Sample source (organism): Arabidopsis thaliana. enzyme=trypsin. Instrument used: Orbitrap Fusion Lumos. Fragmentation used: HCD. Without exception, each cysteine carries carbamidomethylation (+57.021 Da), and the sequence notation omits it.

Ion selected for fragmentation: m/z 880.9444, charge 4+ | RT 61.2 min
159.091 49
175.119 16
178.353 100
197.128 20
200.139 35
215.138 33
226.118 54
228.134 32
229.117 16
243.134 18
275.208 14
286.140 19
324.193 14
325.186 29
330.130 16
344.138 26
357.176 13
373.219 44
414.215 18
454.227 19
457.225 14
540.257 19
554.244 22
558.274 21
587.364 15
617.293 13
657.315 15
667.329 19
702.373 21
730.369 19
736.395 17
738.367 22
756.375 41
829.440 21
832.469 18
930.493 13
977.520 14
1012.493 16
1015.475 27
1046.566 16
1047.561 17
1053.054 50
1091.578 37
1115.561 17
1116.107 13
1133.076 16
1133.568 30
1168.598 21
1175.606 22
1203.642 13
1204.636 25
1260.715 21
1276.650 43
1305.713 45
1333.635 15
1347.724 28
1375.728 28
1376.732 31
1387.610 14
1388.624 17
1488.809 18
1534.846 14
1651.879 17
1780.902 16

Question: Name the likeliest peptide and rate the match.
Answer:
1. ELVDDLAMQVAACPQVEYLVTEDVSEEIVKK	99%

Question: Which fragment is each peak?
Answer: a2 215.14; b2 243.13; y2 275.21; b3-H2O 324.19; int(PQV) 325.19; int(VDD) 330.13; int(QVE) 357.18; y6^2+ 373.22; int(PQVE) 454.23; b4 457.23; b5-H2O 554.24; int(PQVEY) 617.29; b6-H2O 667.33; y18^3+ 702.37; y13-NH3^2+ 736.40; b7-H2O 738.37; b7 756.38; y7 832.47; b9 1015.48; y9 1046.57; y9 isotope 1047.56; y18^2+ 1053.05; y19^2+ 1133.08; y19^2+ isotope 1133.57; y20^2+ 1168.60; y10 1175.61; y11 1276.65; y12 1375.73; y12 isotope 1376.73; y13 1488.81; y14 1651.88; y15 1780.90

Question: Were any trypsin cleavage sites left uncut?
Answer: Missed sites: 1, after K30.